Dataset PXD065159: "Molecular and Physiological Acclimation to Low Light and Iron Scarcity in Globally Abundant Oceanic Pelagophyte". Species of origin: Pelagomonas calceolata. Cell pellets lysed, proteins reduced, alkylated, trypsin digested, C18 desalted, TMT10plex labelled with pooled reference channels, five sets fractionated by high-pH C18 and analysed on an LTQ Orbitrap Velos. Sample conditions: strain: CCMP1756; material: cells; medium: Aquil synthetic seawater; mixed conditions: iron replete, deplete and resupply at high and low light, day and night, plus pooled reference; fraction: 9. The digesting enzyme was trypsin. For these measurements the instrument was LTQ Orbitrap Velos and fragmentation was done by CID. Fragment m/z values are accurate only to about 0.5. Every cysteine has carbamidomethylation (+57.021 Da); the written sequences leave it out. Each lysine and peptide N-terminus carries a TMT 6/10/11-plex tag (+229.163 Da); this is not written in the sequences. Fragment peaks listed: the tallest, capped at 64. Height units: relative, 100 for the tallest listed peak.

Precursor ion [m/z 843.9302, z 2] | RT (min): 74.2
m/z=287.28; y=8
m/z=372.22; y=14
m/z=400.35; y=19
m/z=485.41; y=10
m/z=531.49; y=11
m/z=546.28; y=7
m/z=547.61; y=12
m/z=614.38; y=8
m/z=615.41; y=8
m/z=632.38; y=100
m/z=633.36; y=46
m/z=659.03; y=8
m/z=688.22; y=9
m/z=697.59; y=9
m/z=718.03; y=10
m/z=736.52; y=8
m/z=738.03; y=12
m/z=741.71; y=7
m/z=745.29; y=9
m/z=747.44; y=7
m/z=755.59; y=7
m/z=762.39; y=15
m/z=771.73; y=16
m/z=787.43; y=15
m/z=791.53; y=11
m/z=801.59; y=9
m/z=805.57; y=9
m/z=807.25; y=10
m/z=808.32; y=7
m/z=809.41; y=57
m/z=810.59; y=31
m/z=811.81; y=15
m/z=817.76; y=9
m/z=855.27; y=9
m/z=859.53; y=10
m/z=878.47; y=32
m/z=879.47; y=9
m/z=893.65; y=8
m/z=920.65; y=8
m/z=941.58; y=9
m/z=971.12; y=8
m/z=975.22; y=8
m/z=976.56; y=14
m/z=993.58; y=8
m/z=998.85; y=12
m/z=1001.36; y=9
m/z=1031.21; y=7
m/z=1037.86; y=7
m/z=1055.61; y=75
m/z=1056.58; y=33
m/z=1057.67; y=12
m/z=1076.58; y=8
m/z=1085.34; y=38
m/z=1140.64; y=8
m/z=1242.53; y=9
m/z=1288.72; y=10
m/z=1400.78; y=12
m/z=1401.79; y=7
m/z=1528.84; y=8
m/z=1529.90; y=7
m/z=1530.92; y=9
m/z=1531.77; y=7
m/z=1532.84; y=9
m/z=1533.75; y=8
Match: GIFFDMDWASLR, almost certain
PTMs: only the fixed ones; Formula: C76[13C]4H116N17[15N]O20S; Theoretical neutral mass: 1685.8439 Da; Precursor error: +1.2 ppm; Stretches of unproven order: W8-R12
Peak annotations:
  632.38 y_5
  1055.61 b_7
  809.41 b_5
  633.36 y_5 isotope
  1056.58 b_7 isotope
  878.47 y_7
  810.59 b_5 isotope
  400.35 b_2
  372.22 a_2
  976.56 y_8-NH3
  1400.78 y_11
  791.53 b_5-H2O
  879.47 y_7 isotope
  993.58 y_8
  615.41 y_5-NH3
  614.38 y_5-H2O
  1140.64 y_9
  287.28 b_1
  1401.79 y_11 isotope
  747.44 y_6